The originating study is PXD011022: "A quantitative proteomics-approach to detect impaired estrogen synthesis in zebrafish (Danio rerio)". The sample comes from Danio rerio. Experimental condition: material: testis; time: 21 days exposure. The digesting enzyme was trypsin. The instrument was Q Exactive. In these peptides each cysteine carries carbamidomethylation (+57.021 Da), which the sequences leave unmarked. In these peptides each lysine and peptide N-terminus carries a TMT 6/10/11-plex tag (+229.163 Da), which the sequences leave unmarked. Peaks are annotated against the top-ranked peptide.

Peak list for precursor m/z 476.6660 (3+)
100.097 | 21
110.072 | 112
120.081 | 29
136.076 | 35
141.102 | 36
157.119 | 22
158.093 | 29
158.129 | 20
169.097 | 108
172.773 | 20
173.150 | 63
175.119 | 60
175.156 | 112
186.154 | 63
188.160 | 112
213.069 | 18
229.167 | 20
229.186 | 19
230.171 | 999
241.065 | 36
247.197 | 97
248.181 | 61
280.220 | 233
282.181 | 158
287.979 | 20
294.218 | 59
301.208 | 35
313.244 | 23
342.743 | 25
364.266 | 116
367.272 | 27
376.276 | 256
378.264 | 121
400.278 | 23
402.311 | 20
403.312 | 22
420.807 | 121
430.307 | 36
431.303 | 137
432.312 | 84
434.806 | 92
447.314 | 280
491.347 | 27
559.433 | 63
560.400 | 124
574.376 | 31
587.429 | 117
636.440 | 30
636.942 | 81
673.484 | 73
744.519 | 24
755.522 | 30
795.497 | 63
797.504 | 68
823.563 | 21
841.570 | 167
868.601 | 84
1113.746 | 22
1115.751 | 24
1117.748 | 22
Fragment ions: y1 (376.276), y2 (447.314), y3 (560.400), y4 (673.484), y5 (744.519), y6 (841.570), b1 (587.429), b1^2 (294.218), b2^2 (342.743), b3 (755.522), b3^2 (378.264), b4 (868.601), b4^2 (434.806), b5^2 (491.347), a1 (559.433), int. PAL (282.181), tag ion (230.171)
Candidates: {"KPALIAK": "99%"}
PTMs: only the fixed ones | Calculated monoisotopic mass: 1426.9844 Da | Precursor error: -5.8 ppm | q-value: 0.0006 | Precursor neutral mass: 1426.976 Da